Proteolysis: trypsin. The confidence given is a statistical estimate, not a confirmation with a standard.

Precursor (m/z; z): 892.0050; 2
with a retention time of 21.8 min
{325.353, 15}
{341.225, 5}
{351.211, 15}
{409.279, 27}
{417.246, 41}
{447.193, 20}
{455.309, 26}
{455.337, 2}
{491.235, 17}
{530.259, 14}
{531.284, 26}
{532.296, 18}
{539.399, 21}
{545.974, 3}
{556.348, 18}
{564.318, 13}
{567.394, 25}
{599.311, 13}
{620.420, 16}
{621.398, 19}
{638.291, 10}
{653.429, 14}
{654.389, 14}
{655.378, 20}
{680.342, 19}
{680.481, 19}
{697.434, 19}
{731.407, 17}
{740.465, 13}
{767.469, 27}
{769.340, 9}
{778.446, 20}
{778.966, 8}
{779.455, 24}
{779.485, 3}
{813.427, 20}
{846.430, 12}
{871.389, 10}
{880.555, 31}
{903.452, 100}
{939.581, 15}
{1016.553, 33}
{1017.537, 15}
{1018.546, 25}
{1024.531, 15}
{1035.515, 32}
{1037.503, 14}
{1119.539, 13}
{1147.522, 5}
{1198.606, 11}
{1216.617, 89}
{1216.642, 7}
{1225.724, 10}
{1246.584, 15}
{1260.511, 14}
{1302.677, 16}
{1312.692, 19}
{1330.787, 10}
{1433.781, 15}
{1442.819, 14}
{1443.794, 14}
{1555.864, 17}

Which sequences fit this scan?
INILLAELGDSLNLER [99%]

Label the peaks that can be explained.
903.452 y8, 1216.617 y11, 417.246 y3, 1016.553 y9, 880.555 b8, 767.469 b7, 531.284 y4, 567.394 b5, 778.446 y14(2+), 1312.692 y12-17, 621.398 b6-17, 731.407 y6, 1555.864 y14, 620.420 b6-18, 846.430 y7, 1198.606 y11-18, 341.225 b3

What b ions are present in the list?
b3, b5, b7 and b8.

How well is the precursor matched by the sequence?
The m/z calculates to 892.0016, so the error is +3.8 ppm.